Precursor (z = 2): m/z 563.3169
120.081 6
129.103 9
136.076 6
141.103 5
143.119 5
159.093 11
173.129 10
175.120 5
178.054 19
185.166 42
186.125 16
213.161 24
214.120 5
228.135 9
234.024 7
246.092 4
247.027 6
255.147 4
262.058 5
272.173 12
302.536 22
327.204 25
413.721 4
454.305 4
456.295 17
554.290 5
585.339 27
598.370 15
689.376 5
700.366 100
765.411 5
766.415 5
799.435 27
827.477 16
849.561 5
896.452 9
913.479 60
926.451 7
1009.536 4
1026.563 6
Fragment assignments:
* 175.120 = y1
* 272.173 = y2
* 456.295 = y4
* 585.339 = y5
* 700.366 = y6
* 799.435 = y7
* 913.479 = y8
* 1026.563 = y9
* 213.161 = b2
* 327.204 = b3
* 255.147 = y2-17
* 896.452 = y8-17
* 1009.536 = y9-17
* 185.166 = a2
* 186.125 = int NV-28
* 214.120 = int NV
* 228.135 = int LN
Candidate: VLNVN[Deamidated]EALPR (0.99)
Modifications: deamidation on N5
Intensity explained: 68%
Cleavages seen: 8 of 9
Protein: RNA binding protein (rdb1, Q1PYP7)
Stretches of unproven order: A7-L8

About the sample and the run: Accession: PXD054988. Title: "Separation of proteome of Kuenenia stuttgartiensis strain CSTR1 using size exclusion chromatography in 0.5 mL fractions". Sample origin: Candidatus Kuenenia stuttgartensis. Cell extract of the anammox bacterium Kuenenia stuttgartiensis strain CSTR1 was separated by size exclusion chromatography into 0.5 mL fractions. Each fraction and the crude extract were analysed by shotgun proteomics to map protein elution profiles. Conditions of this sample: run type: fraction series; strain: CSTR1; material: cell extract; extract: size exclusion fraction F4 (0.5 mL); fraction: F4. Proteins were proteolysed with trypsin. Tandem mass spectra were obtained on Orbitrap Fusion by means of HCD fragmentation.